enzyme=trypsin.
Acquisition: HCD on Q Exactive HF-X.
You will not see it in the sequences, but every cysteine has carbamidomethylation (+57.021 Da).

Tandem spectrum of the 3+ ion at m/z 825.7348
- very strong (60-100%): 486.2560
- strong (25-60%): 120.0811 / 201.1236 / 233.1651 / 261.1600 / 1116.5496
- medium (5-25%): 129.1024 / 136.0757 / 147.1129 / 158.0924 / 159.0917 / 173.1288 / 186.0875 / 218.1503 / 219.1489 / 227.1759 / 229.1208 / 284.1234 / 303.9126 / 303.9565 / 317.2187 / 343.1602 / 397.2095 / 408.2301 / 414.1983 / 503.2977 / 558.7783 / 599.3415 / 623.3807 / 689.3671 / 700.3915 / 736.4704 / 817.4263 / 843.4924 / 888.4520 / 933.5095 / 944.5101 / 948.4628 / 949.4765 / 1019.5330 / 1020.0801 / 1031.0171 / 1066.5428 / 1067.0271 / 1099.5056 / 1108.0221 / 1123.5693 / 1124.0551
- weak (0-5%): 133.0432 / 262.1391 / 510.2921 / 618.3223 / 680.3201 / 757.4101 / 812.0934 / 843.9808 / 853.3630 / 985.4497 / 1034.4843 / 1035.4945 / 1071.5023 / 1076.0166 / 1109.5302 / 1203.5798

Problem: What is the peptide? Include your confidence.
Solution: FLFVDKNFM[Oxidation]NSPMAQADWVAK
Certainty: 0.99

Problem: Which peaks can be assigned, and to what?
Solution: {"120.0811": "imm(F)", "129.1024": "y1-18", "147.1129": "y1", "159.0917": "imm(W)", "201.1236": "y2-17", "218.1503": "y2", "233.1651": "a2", "261.1600": "b2", "317.2187": "y3", "408.2301": "b3", "503.2977": "y4", "558.7783": "y10^2", "618.3223": "y5", "680.3201": "b11^2", "689.3671": "y6", "817.4263": "y7", "888.4520": "y8", "1034.4843": "y18^2", "1076.0166": "y19-64^2", "1108.0221": "y19^2", "1116.5496": "y10", "1203.5798": "y11"}

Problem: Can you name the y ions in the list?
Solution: y1, y2, y3, y4, y5, y6, y7, y8, y10, y11, y18 and y19.

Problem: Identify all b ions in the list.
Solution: b2, b3 and b11.

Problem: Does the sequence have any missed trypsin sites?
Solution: 1 altogether: after K6.

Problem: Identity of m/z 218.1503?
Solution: The peak at m/z 218.1503 is the ion y2, which here means the last 2 residues (AK), charge 1+.